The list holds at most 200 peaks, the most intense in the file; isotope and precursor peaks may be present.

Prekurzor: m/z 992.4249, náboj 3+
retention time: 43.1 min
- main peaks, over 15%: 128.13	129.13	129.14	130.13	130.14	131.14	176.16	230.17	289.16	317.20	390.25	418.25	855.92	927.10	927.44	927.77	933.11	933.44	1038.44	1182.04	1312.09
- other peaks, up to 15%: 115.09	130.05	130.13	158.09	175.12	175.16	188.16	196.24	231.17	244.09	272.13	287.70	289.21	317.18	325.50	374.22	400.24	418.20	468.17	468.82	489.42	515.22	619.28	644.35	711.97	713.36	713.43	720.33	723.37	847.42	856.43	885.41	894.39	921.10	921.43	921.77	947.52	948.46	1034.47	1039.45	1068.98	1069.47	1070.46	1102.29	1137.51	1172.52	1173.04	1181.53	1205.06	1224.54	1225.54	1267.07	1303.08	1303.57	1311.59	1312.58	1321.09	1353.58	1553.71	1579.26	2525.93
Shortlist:
* [TMT6plex]-STPES[Phospho]GDS[Phospho]DK[TMT6plex]ESVGSSSTSNEGGR (confidence 99%)
PTMs: a TMT 6/10/11-plex tag on the N-terminus, phosphorylation on S5, phosphorylation on S8 and a TMT 6/10/11-plex tag on K10; Matched intensity: 65%; Cleavages seen: 14 of 23; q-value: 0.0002; Organism: Homo sapiens; Neutral mass: 2974.253 Da
Ions assigned:
* 129.13 = tag reporter
* 129.14 = tag reporter
* 130.14 = tag reporter
* 230.17 = whole tag
* 128.13 = tag reporter
* 131.14 = tag reporter
* 130.13 = tag reporter
* 418.25 = b2
* 289.16 = y3
* 855.92 = y15++
* 317.20 = b1
* 1038.44 = y11
* 390.25 = a2
* 713.36 = b5-H3PO4
* 158.09 = y1-NH3
* 175.12 = y1
* 1225.54 = y13 M+1
* 289.21 = a1
* 856.43 = y15++ M+1
* 1224.54 = y13
* 1039.45 = y11 M+1
* 644.35 = b4
* 885.41 = b7-H3PO4
* 619.28 = y6
* 272.13 = y3-NH3
* 1353.58 = y14
* 418.20 = y4
* 894.39 = y9
* 1137.51 = y12
* 231.17 = whole tag M+1
* 400.24 = b2-H2O
* 244.09 = int(EGG)
* 720.33 = y7
* 130.13 = tag reporter
* 515.22 = y5-NH3

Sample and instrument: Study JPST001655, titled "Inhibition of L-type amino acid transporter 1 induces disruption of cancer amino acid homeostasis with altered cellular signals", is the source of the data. Taxon: Homo sapiens. Sample conditions: material: biliary tract cancer cells; strain: KKU-100; time: 30 min; extract: Fe(III)-IMAC phosphopeptide enrichment. Protein digestion was performed with trypsin. Instrument | Q Exactive.